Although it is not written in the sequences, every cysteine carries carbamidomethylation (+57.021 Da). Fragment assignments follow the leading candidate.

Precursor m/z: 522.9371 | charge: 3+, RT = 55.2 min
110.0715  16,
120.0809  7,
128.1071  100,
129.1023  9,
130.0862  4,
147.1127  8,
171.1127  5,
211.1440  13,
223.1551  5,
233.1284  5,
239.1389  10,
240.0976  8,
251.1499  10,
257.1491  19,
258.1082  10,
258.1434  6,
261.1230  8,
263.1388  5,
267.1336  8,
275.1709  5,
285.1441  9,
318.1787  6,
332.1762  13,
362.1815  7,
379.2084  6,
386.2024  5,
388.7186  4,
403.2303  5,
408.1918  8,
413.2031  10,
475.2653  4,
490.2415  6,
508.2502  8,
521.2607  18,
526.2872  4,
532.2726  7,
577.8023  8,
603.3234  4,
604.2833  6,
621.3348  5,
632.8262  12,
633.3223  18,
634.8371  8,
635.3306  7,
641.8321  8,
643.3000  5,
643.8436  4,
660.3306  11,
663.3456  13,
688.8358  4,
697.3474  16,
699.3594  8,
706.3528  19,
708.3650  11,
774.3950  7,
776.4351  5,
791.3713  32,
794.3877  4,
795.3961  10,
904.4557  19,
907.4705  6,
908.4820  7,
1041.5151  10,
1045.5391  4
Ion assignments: 128.1071 is a1 | 791.3713 is y6 | 706.3528 is y11++ | 257.1491 is a2 | 904.4557 is y7 | 521.2607 is y8++ | 633.3223 is y10-NH3++ | 110.0715 is imm. H | 697.3474 is y11-H2O++ | 663.3456 is b5 | 332.1762 is b5++ | 632.8262 is y10-H2O++ | 660.3306 is y5 | 413.2031 is b3 | 251.1499 is int(LH) | 1041.5151 is y8 | 258.1082 is int(EQ) | 129.1023 is y1-H2O | 285.1441 is b2 | 267.1336 is b2-H2O | 577.8023 is y9++ | 508.2502 is int(EQLH) | 147.1127 is y1 | 641.8321 is y10++ | 240.0976 is int(EQ-H2O) | 532.2726 is y4 | 908.4820 is b7 isotope | 907.4705 is b7 | 379.2084 is int(QLH) | 258.1434 is y2-NH3 | 643.3000 is y5-NH3 | 223.1551 is int(LH-CO) | 386.2024 is y3-NH3 | 275.1709 is y2 | 776.4351 is b6 | 403.2303 is y3 | 526.2872 is b4 | 130.0862 is y1-NH3 | 388.7186 is b6++
First choice: (+42.01)-LEQLHIMQEQQK, 0.99
PTMs: acetylation on the N-terminus; Elemental formula: C67H111N19O22S; Calculated mass: 1565.7872 Da; Precursor error: +1.5 ppm; Share of listed intensity explained: 75%; Bonds covered: 11 of 11; Protein: SCY1-like protein 2 (SCYL2, Q6P3W7); Location: 610-621; Stretches of unproven order: none

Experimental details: Organism of origin: Homo sapiens. The sample: strain: A549; material: cells; treatment: TNF-alpha; extract: FLAG-TNF receptor complex pull-down, in-gel digestion; method: SILAC labelling; fraction: 3. Digestion enzyme: trypsin. Fragmentation method: HCD.